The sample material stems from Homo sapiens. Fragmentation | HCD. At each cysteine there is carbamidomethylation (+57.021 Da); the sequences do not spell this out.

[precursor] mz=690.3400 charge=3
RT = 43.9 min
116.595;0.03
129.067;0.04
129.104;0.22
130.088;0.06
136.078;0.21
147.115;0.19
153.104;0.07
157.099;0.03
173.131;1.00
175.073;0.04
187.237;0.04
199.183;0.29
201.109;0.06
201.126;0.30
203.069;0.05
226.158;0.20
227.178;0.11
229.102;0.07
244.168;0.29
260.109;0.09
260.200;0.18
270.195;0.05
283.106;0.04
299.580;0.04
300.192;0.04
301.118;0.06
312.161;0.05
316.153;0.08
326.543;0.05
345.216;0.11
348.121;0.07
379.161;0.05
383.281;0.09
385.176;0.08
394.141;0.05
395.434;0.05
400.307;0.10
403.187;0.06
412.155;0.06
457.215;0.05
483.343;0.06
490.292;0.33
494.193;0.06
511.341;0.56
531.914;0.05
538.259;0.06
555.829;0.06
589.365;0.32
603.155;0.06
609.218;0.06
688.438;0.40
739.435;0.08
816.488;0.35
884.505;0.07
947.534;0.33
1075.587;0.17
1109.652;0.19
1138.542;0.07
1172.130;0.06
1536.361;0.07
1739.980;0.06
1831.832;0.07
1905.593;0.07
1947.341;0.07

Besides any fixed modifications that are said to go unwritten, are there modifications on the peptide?
No modifications to list.

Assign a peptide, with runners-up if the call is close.
SIDSYQDGQQMQVVTELK
Certainty: 99%

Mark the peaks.
* 173.13 = a2
* 688.44 = y6
* 816.49 = y7
* 490.29 = y4
* 947.53 = y8
* 589.37 = y5
* 201.13 = b2
* 129.10 = y1-H2O
* 136.08 = immonium Y
* 147.12 = y1
* 260.20 = y2
* 1075.59 = y9
* 260.11 = QM internal
* 385.18 = b4-H2O
* 316.15 = b3
* 494.19 = DSYQ internal
* 403.19 = b4
* 301.12 = QDG internal
* 130.09 = y1-NH3
* 203.07 = DS internal
* 175.07 = DS-CO internal

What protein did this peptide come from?
Homeobox protein PKNOX1 (PKNOX1, P55347), residues 8 to 25.

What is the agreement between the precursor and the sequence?
Compared with the calculated m/z (690.3334), the error amounts to +9.6 ppm.

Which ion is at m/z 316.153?
Assignment for m/z 316.153: b3, i.e. the first 3 residues (SID), charge 1+.